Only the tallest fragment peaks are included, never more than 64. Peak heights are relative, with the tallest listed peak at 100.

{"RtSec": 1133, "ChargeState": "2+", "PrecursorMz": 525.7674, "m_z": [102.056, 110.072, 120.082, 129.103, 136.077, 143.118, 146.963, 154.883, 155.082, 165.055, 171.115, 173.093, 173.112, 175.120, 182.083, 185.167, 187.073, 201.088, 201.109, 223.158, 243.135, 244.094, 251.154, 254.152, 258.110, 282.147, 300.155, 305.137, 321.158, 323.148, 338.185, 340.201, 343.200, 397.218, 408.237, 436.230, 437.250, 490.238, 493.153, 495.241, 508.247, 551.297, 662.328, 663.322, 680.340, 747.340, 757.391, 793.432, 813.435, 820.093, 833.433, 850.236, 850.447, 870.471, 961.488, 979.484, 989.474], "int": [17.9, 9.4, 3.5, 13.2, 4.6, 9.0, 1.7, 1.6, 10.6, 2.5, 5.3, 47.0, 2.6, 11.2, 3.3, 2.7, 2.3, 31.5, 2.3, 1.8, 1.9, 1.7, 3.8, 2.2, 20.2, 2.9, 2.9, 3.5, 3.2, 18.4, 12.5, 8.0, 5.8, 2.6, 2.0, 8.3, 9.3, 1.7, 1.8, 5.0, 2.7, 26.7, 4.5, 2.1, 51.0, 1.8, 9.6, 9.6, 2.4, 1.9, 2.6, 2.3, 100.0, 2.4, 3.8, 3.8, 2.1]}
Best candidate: AEGLENVYR, almost certain
Modifications: none
Error: +5.8 ppm
Matched intensity: 73%
Cleavages seen: 8 of 8
Observed mass: 1049.520 Da
Termini: one end was not made by the enzyme
Residues the ladder does not order: none
Fragment ions: y1 (175.120), y2 (338.185), y3 (437.250), y4 (551.297), y5 (680.340), y6 (793.432), y6 2+ (397.218), y7 (850.447), y8 (979.484), b2 (201.088), b3 (258.110), y2-NH3 (321.158), y5-H2O (662.328), y8-H2O (961.488), a2 (173.093), GL-CO internal (143.118), GL internal (171.115), EG internal (187.073), LE internal (243.135), EN internal (244.094), EGL-H2O internal (282.147), EGL internal (300.155), Imm-E (102.056), Imm-Y (136.077)

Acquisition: Sample from Desulfofundulus sp. TPOSR. Recorded for this sample: strain: TPOSR (DSM 110707); genome: GCF_011393055.1; material: cells; time: mid-exponential phase. Protease: trypsin. Spectra were recorded on Orbitrap Exploris 480 using HCD fragmentation.